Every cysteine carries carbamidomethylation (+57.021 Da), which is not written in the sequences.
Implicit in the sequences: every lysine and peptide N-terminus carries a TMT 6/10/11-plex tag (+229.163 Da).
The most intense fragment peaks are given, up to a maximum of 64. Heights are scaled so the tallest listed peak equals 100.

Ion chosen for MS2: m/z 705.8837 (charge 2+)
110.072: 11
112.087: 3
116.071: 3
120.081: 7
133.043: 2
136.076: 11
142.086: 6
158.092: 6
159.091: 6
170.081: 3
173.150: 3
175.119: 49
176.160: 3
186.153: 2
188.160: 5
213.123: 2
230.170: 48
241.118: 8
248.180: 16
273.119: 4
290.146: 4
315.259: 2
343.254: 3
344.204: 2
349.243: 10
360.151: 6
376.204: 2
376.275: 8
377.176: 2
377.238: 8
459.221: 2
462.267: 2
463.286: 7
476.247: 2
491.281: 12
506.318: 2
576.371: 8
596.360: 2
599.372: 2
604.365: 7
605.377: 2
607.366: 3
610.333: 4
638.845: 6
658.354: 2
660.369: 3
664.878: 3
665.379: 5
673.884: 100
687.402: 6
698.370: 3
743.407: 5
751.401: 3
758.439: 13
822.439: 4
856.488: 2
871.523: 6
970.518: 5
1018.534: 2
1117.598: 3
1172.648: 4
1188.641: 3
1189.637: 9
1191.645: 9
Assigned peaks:
175.119  y1
290.146  y2
377.176  y3
476.247  y4
660.369  y6
377.238  b1
491.281  b2
604.365  b3
751.401  b4
822.439  b5
158.092  y1-NH3
273.119  y2-NH3
360.151  y3-NH3
459.221  y4-NH3
743.407  y7-CH4SO
856.488  y8-CH4SO
687.402  b4-CH4SO
758.439  b5-CH4SO
871.523  b6-CH4SO
1172.648  b9-CH4SO
349.243  a1
463.286  a2
576.371  a3
673.884  precursor-CH4SO^2+
112.087  imm(R-NH3)
120.081  imm(F)
230.170  tag ion
Assignment: FNLM(+15.99)AIVSDR
Confidence in the match: firm
Modifications: oxidation on M4; Explained intensity: 66%; Cleavages seen: 9 of 9; From protein: Ubiquitin carboxyl-terminal hydrolase isozyme L5 (Uchl5, Q9WUP7); Location: 218-227; Species: Mus musculus

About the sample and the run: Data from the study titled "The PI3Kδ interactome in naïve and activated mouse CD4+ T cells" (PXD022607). Organism of origin: Mus musculus. The sample: material: CD4+ T cell blasts; extract: streptavidin affinity purification; mixed: p110δ-AviTag vs control pull-down, unstimulated vs TCR-stimulated. For digestion, trypsin was used. Instrument: Q Exactive Plus (fragmentation by HCD).